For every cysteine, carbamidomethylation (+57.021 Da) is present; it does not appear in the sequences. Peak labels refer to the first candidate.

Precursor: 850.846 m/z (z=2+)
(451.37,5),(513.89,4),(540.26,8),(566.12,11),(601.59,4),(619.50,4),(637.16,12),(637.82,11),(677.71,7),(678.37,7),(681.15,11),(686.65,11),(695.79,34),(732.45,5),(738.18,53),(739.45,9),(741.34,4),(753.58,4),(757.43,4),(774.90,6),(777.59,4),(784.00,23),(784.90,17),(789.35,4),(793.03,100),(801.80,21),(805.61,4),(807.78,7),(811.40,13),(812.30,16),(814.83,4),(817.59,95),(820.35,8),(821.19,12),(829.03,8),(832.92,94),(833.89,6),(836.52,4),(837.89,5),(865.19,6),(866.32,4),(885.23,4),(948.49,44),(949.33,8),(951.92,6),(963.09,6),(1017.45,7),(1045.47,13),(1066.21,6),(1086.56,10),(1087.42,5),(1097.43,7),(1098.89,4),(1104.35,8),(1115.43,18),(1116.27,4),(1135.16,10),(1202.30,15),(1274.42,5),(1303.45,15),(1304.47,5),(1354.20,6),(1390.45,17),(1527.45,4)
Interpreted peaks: 566.12: y4; 601.59: y10^2; 681.15: y5; 686.65: y12-H2O^2; 695.79: y12^2; 738.18: y6; 801.80: precursor-H3PO4^2; 865.19: b8-H3PO4; 866.32: b8-H3PO4+i; 948.49: y8; 949.33: y8+i; 1017.45: y9-H3PO4; 1097.43: y9-H2O; 1104.35: y10-H3PO4; 1115.43: y9; 1116.27: y9+i; 1202.30: y10; 1303.45: y11; 1304.47: y11+i; 1390.45: y12
Ranked matches:
1. FYSTSS(ph)PIGDDFER [0.99]
Formula: C72H102N17O29P | Calculated mass: 1699.6767 Da | Bonds covered: 8 of 13 | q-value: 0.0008 | Observed mass: 1699.677 Da

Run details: The sample was prepared from Mus musculus. Sample details: run type: fraction series; material: testis; extract: phosphopeptides, SCX-IMAC enrichment; fraction: 4. Digestion was done with trypsin. Spectra were recorded on LTQ Orbitrap using CID fragmentation. The fragment scans are low resolution (about ±0.5 m/z).